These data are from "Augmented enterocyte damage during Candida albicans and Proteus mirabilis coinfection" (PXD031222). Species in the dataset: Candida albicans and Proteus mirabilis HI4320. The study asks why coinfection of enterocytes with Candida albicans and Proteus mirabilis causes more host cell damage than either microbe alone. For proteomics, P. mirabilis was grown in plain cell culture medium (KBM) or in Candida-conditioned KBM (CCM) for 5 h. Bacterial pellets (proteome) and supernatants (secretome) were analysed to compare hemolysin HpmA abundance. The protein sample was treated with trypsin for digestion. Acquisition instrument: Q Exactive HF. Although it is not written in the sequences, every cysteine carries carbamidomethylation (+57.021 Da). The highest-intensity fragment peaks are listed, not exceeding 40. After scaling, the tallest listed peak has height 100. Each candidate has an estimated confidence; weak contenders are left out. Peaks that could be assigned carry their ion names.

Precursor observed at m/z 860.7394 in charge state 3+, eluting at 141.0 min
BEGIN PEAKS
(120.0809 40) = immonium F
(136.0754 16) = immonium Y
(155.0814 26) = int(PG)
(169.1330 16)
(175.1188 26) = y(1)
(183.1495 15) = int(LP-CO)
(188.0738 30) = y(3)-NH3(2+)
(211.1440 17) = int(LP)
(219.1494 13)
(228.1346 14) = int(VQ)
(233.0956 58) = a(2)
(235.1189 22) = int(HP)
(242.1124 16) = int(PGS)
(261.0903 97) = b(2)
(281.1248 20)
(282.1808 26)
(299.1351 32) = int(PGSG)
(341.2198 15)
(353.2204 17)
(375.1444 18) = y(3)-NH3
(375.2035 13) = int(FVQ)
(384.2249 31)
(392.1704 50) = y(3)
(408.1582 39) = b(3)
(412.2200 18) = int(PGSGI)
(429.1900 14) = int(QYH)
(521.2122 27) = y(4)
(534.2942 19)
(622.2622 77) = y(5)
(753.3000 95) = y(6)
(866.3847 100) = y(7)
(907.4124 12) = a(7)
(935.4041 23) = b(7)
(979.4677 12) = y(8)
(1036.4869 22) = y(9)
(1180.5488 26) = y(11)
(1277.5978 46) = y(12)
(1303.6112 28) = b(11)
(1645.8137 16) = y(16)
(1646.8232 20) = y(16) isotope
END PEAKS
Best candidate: MEFVQYHPTGLPGSGILMTEGCR
Confidence: 99%
Also possible: none in contention
Mods: only the fixed ones; Formula: C112H174N30O34S3; Precursor mass error: -0.3 ppm; Bonds covered: 13 of 22; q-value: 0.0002; From protein: Fumarate reductase flavoprotein subunit (frdA, B4EWY7); Protein positions: 227-249; Organism: Proteus mirabilis; Precursor neutral mass: 2579.196 Da; Cleavage: one end was not made by the enzyme